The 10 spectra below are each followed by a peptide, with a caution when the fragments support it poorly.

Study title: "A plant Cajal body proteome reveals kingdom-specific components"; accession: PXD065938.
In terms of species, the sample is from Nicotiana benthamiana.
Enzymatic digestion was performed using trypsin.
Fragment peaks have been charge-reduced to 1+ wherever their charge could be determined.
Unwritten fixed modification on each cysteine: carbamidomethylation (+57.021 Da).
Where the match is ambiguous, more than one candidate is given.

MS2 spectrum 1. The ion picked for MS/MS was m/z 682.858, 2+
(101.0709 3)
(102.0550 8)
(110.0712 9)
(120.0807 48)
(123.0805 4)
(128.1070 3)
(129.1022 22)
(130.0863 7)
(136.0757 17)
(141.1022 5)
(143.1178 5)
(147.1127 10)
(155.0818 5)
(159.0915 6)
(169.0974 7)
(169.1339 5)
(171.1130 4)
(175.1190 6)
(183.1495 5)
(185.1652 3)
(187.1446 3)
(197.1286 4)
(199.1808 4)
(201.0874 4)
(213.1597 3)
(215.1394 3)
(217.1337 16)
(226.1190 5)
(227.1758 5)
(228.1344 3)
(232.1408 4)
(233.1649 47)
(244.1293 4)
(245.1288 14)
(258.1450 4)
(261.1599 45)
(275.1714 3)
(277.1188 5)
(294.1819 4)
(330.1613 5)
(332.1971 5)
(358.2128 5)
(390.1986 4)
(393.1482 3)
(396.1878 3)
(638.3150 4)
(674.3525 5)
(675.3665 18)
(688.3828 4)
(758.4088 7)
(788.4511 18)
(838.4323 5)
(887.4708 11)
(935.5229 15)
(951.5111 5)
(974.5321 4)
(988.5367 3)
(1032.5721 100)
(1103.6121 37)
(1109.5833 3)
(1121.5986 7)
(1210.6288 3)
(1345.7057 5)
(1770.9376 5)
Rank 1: PGTGTLTVFTNEK (high)
Share of listed intensity explained: 21% | Termini: one end was not made by the enzyme
Fragment assignments: 120.0807: imm F, 129.1022: y1-H2O, 147.1127: y1, 102.0550: imm E, 130.0863: y1-NH3, 155.0818: b2, 838.4323: y7, 951.5111: y8, 390.1986: y3, 638.3150: y5, 258.1450: y2-H2O, 1109.5833: y10, 1210.6288: y11, 396.1878: b5-H2O, 228.1344: a3

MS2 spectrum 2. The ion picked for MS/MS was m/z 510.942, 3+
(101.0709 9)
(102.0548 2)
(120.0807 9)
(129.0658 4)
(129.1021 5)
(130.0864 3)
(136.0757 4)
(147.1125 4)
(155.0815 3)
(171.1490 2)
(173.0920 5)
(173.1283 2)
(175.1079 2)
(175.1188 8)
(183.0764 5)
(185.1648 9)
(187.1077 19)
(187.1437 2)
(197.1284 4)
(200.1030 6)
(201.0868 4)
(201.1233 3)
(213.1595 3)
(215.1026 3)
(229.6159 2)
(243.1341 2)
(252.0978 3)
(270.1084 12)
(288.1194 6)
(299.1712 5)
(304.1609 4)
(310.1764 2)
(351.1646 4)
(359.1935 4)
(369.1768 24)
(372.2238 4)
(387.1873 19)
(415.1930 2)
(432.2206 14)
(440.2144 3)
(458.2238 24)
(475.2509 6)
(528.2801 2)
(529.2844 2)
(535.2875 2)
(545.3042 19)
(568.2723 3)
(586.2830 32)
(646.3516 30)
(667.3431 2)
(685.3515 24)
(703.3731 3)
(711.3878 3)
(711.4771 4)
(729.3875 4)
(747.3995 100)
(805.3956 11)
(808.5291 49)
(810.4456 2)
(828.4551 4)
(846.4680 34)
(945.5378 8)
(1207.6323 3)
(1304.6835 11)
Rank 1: [+42.0106]-ASSVAQVVTTLQER (high)
Share of listed intensity explained: 72%
Fragment assignments: 747.3995: y6, 846.4680: y7, 586.2830: b6, 646.3516: y5, 458.2238: b5, 685.3515: b7, 369.1768: b4-H2O, 387.1873: b4, 545.3042: y4, 187.1077: int. SV, 432.2206: y3, 270.1084: b3-H2O, 101.0709: imm Q, 175.1188: y1, 945.5378: y8, 288.1194: b3, 200.1030: int. AQ, 299.1712: int. VAQ, 173.0920: a2, 183.0764: b2-H2O, 828.4551: y7-H2O, 729.3875: y6-H2O, 359.1935: a4, 304.1609: y2, 201.0868: b2, 440.2144: b5-H2O, 201.1233: int. VT, 568.2723: b6-H2O, 173.1283: int. VT-CO, 102.0548: imm E, 528.2801: y4-NH3, 415.1930: y3-NH3, 667.3431: b7-H2O

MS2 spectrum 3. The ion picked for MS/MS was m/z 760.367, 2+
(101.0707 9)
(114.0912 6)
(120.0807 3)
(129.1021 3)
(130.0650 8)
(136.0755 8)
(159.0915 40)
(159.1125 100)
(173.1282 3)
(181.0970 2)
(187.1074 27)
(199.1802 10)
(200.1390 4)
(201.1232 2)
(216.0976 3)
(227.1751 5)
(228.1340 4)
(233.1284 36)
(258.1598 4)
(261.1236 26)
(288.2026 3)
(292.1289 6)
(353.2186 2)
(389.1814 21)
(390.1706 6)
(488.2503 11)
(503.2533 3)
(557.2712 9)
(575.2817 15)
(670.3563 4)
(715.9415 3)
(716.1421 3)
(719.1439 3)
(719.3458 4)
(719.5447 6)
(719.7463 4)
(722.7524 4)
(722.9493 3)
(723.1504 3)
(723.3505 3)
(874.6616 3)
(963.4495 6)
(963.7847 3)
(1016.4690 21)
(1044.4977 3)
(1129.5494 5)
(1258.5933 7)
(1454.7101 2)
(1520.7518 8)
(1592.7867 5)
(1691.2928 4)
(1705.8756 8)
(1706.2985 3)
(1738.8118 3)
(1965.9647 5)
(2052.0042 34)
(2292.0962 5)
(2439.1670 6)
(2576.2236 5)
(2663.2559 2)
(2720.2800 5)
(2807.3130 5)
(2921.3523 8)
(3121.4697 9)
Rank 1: none found

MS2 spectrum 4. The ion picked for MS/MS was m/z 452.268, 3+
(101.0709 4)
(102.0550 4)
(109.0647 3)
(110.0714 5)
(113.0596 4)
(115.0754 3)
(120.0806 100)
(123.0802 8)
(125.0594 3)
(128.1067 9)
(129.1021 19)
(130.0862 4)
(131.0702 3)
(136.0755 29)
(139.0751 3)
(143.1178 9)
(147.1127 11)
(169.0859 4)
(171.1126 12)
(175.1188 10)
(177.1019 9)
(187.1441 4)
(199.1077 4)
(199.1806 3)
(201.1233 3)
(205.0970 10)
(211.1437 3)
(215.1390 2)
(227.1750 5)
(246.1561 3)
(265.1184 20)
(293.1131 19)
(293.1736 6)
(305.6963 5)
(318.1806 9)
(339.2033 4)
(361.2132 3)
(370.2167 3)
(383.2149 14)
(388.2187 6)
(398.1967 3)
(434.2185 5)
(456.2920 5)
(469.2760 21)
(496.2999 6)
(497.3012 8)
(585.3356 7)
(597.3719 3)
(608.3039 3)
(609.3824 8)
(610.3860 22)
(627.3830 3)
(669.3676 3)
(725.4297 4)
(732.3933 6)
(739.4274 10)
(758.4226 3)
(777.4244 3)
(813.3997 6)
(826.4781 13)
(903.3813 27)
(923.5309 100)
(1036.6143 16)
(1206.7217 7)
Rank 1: FGLLPTQKPPQK isolated at M+1 (very high)
Share of listed intensity explained: 54%
Fragment assignments: 923.5309: y8, 120.0806: imm F, 469.2760: y4, 129.1021: y1-H2O, 1036.6143: y9, 826.4781: y7, 171.1126: int. GL, 147.1127: y1, 205.0970: b2, 143.1178: int. GL-CO, 177.1019: a2, 318.1806: b3, 1206.7217: y11, 227.1750: int. LL, 130.0862: y1-NH3, 725.4297: y6, 101.0709: imm Q, 199.1077: int. PT, 199.1806: int. LL-CO, 211.1437: int. LP, 597.3719: y5

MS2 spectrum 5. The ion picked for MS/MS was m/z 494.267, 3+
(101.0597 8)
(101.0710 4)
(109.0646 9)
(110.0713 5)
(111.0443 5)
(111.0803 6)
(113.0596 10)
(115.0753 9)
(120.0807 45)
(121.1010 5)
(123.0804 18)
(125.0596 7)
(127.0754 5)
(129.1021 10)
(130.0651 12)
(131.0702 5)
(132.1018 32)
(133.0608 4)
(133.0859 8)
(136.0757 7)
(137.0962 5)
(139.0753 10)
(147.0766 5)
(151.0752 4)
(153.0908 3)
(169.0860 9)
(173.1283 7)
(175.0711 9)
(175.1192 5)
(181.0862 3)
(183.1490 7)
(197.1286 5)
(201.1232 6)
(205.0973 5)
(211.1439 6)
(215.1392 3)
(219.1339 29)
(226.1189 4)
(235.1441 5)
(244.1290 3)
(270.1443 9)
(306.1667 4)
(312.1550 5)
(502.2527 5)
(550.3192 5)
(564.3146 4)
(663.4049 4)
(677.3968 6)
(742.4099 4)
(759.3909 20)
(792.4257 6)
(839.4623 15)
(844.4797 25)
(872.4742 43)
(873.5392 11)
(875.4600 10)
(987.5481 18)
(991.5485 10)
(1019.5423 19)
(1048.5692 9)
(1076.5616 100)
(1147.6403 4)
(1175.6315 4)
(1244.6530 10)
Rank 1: LNHHLSGLFGVSSL (very high)
Share of listed intensity explained: 57% | Termini: one end was not made by the enzyme
Fragment assignments: 1076.5616: b10, 120.0807: imm F, 872.4742: b8, 132.1018: y1, 219.1339: y2, 844.4797: a8, 759.3909: b7, 1019.5423: b9, 991.5485: a9, 1244.6530: b12-H2O, 1048.5692: a10, 175.0711: int. SS, 201.1232: y2-H2O, 110.0713: imm H, 205.0973: int. FG, 147.0766: int. SS-CO, 502.2527: b4, 306.1667: y3, 226.1189: int. GVS-H2O, 1147.6403: a11, 1175.6315: b11, 244.1290: int. GVS

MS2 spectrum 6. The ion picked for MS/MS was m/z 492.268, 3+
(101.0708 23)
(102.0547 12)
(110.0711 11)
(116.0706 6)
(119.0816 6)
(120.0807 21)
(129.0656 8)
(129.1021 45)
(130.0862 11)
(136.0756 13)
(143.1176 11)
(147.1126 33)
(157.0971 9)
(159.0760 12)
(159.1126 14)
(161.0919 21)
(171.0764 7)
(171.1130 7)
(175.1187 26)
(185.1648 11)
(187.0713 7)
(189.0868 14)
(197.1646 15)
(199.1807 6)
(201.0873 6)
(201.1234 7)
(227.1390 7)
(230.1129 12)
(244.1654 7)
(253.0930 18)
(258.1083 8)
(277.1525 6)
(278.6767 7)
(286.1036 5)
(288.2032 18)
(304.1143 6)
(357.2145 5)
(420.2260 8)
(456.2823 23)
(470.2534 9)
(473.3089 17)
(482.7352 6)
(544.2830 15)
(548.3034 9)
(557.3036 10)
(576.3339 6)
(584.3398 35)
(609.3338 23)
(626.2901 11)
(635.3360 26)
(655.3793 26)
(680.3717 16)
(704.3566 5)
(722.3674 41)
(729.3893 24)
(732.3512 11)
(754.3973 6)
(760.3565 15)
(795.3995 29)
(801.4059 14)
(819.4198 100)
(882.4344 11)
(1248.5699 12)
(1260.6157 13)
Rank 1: KVEVQAPSSSSNLK isolated at M+1 (very high)
Share of listed intensity explained: 42%
Fragment assignments: 819.4198: y8, 129.1021: y1-H2O, 722.3674: y7, 584.3398: b5, 147.1126: y1, 655.3793: b6, 635.3360: y6, 101.0708: imm Q, 456.2823: b4, 801.4059: y8-H2O, 102.0547: imm E, 130.0862: y1-NH3, 548.3034: y5, 704.3566: y7-H2O, 357.2145: b3

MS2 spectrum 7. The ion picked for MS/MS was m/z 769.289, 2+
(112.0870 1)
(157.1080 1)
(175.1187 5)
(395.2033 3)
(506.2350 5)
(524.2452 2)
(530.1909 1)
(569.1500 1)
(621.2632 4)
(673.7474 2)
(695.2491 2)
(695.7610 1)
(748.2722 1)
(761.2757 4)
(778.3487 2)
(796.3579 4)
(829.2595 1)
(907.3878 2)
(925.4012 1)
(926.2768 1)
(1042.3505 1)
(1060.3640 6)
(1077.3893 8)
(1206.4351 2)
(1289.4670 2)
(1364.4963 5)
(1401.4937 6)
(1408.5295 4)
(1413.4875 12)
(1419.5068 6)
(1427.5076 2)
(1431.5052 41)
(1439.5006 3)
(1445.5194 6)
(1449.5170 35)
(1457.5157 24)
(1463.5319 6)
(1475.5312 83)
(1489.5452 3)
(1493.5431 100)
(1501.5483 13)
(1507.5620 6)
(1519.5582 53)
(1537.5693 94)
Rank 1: ETTENESANEGYR + a calcium ion in place of two protons (+37.947 Da) (site open) (low)
Fragment assignments: 1537.5693: parent, 1077.3893: y9, 1060.3640: y9-NH3, 175.1187: y1, 506.2350: y4-H2O, 796.3579: y7, 1408.5295: y12, 621.2632: y5-NH3, 395.2033: y3, 524.2452: y4, 1289.4670: y11-H2O, 778.3487: y7-H2O, 1206.4351: y10, 695.7610: y12-H2O++, 157.1080: y1-H2O, 112.0870: imm R-NH3, 829.2595: b7, 530.1909: y9-H2O++

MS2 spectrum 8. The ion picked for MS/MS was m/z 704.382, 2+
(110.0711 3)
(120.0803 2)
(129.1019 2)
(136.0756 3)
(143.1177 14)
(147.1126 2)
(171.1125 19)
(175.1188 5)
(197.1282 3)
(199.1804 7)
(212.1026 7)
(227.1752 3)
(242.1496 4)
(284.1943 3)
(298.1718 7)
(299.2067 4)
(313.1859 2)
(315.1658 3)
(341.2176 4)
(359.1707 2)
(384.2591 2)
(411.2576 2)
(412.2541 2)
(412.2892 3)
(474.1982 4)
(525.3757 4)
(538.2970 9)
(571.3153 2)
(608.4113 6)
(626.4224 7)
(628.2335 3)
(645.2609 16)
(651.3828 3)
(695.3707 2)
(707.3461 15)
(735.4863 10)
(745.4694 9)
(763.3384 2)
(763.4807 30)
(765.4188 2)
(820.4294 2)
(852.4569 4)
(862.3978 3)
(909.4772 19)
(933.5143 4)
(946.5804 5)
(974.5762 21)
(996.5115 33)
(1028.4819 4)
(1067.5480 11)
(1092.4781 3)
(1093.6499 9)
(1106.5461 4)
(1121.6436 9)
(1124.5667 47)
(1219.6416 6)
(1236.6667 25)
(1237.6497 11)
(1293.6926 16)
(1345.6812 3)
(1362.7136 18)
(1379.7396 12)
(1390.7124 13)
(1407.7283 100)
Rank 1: AVIGASGSNISYIR (very high)
Share of listed intensity explained: 33% | Termini: one end was not made by the enzyme
Fragment assignments: 1124.5667: y11, 996.5115: y9, 171.1125: b2, 909.4772: y8, 143.1177: a2, 1237.6497: y12, 1067.5480: y10, 538.2970: y4, 1219.6416: y12-H2O, 175.1188: y1, 852.4569: y7, 242.1496: int. IGA, 341.2176: b4, 136.0756: imm Y, 315.1658: int. SNI, 651.3828: y5, 284.1943: b3, 695.3707: parent-H2O++, 412.2541: b5, 384.2591: a5, 765.4188: y6

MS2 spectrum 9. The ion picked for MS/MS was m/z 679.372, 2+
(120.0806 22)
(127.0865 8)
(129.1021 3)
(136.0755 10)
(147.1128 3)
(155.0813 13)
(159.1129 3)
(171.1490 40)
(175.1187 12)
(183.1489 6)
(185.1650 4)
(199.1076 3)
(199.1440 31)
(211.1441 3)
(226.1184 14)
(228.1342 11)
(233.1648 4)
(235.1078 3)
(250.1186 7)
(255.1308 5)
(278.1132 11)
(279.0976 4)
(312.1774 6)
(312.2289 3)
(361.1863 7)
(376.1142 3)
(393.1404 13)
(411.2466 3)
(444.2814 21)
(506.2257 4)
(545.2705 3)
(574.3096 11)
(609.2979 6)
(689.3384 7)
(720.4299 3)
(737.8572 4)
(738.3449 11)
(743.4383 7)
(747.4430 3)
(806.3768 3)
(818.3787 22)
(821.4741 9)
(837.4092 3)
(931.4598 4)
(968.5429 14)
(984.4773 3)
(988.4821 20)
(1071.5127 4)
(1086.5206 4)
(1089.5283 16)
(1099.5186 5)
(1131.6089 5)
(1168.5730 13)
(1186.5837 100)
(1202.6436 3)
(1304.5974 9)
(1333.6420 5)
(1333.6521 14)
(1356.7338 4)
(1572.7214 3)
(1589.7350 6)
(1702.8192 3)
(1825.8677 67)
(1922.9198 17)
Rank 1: GPAYFTYIPSLK isolated at M+1 (high)
Share of listed intensity explained: 19%
Fragment assignments: 120.0806: imm F, 444.2814: y4, 226.1184: b3, 968.5429: y8, 155.0813: b2, 136.0755: imm Y, 821.4741: y7, 127.0865: a2, 1131.6089: y9, 147.1128: y1, 720.4299: y6, 129.1021: y1-H2O, 1202.6436: y10

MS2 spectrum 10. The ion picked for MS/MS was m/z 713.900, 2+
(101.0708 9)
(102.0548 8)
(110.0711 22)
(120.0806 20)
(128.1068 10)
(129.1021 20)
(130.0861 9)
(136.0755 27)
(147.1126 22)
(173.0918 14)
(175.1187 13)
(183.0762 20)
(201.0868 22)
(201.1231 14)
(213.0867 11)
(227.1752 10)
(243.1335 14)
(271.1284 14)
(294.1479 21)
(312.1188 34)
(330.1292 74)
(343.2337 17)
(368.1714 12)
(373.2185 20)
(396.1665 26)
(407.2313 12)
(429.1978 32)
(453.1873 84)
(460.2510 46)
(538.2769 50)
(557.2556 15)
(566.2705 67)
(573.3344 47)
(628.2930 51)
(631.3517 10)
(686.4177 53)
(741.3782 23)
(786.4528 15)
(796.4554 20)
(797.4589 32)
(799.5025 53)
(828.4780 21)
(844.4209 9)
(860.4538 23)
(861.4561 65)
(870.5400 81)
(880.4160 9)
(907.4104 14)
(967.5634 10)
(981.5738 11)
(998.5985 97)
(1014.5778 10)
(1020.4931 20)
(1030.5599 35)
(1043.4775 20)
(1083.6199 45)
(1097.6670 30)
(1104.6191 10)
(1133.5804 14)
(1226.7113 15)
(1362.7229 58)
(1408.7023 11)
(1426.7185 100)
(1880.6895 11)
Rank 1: [+26.0157]-SSEVQALILSPTR (high)
Share of listed intensity explained: 44%
Fragment assignments: 998.5985: y9, 870.5400: y8, 330.1292: b3, 686.4177: y6, 799.5025: y7, 628.2930: b6, 573.3344: y5, 460.2510: y4, 312.1188: b3-H2O, 429.1978: b4, 1097.6670: y10, 741.3782: b7, 201.0868: b2, 373.2185: y3, 183.0762: b2-H2O, 557.2556: b5, 1226.7113: y11, 173.0918: a2, 201.1231: int. LS, 175.1187: y1, 981.5738: y9-NH3, 227.1752: int. LI, 101.0708: imm Q, 102.0548: imm E